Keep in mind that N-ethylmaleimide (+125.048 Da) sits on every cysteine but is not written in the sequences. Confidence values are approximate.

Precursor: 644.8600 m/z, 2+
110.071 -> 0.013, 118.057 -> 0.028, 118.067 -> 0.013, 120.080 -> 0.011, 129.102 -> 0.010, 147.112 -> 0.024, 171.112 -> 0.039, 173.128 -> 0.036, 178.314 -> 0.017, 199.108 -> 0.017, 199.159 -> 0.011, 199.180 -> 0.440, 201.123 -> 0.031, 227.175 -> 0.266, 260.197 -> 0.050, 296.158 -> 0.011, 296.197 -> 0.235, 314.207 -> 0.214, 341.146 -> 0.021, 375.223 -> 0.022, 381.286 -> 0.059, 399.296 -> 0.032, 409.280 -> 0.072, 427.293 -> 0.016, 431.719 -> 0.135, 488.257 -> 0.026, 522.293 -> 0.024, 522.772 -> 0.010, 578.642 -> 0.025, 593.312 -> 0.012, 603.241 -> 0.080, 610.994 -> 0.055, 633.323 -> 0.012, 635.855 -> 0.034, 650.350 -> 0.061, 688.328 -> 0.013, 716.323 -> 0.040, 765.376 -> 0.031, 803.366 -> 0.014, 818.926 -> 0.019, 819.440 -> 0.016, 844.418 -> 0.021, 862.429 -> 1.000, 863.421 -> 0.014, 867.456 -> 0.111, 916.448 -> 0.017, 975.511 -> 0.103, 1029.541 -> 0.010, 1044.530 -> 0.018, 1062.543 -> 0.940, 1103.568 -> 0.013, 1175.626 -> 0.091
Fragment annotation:
- 120.080: imm F
- 129.102: y_1-H2O
- 147.112: y_1
- 173.128: LS-CO internal
- 199.180: a_2
- 201.123: LS internal
- 227.175: b_2
- 260.197: y_2
- 296.197: b_3-H2O
- 314.207: b_3
- 341.146: PDQ internal
- 375.223: y_3
- 399.296: a_4
- 409.280: b_4-H2O
- 427.293: b_4
- 431.719: y_7++
- 488.257: y_8++
- 522.293: y_4
- 522.772: y_9-H2O++
- 603.241: PDQFD internal
- 633.323: y_5-NH3
- 635.855: parent-H2O++
- 650.350: y_5
- 716.323: PDQFDL internal
- 765.376: y_6
- 844.418: y_7-H2O
- 862.429: y_7
- 975.511: y_8
- 1044.530: y_9-H2O
- 1062.543: y_9
- 1175.626: y_10
Putative peptide: ILSLPDQFDLK
Certainty: secure, 99%
Modifications: none | Calculated monoisotopic mass: 1287.7075 Da | Share of listed intensity explained: 89% | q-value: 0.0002 | Precursor neutral mass: 1287.705 Da | Order not shown by the fragments: none

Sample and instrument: The study's record names Yarrowia lipolytica and Rhodotorula toruloides. Sample conditions: strain: IFO0880; material: cells; method: label-free data-dependent acquisition, Orbitrap Fusion Lumos. Proteolysis was carried out with trypsin. Peptide fragmentation: HCD.